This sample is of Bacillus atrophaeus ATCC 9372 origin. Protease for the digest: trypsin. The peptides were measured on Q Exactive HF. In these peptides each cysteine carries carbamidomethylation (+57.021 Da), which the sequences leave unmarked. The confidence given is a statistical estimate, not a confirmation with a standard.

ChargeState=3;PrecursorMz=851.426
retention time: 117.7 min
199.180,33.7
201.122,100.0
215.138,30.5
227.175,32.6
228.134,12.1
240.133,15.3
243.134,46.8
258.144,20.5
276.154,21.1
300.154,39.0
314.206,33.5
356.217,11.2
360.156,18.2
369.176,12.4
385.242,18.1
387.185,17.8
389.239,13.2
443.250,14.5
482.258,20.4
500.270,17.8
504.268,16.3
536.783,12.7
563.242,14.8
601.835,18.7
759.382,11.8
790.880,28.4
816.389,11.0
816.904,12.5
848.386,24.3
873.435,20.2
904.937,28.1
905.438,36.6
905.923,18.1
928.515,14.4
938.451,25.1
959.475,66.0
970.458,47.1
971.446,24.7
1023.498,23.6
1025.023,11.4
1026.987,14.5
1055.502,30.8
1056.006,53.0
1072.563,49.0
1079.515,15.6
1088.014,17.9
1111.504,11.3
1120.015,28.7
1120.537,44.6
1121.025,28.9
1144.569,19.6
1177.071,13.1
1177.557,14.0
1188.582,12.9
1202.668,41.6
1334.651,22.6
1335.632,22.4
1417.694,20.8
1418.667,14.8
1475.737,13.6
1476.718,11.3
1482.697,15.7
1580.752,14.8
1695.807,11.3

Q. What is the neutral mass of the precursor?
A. Using (m/z − 1.00728) × 3, the mass is 2551.256 Da.

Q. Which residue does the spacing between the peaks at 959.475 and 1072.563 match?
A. A gap of 113.088 fits leucine or isoleucine (L/I), residue mass 113.084.

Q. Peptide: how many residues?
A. 22 residues.

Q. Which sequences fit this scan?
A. SIIEGIMLDVM[Oxidation]FDLPSRDDIEK 99%

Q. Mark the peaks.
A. 201.12 (b2); 959.48 (y8); 1056.01 (y18++ 13C); 1072.56 (y9); 970.46 (y16++); 243.13 (int IE); 300.15 (int IEG); 905.44 (y15++ 13C); 199.18 (int II-CO); 314.21 (b3); 227.18 (int II); 1055.50 (y18++); 215.14 (int IE-CO); 1120.02 (y19++); 790.88 (y13++); 904.94 (y15++); 848.39 (y14++); 1334.65 (y11); 276.15 (y2); 1417.69 (y12-CH4SO); 258.14 (y2-H2O); 482.26 (b5-H2O); 360.16 (int MLD); 500.27 (b5); 504.27 (y4); 1580.75 (y13); 1026.99 (y17++); 443.25 (b4); 389.24 (y3); 536.78 (y9++); 1111.50 (y19-NH3++); 1695.81 (y14); 356.22 (int IIE)

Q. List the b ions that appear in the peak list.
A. b2, b3, b4 and b5.

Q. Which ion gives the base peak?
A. m/z 201.122 is due to b2, that is, the first 2 residues (SI), charge 1+.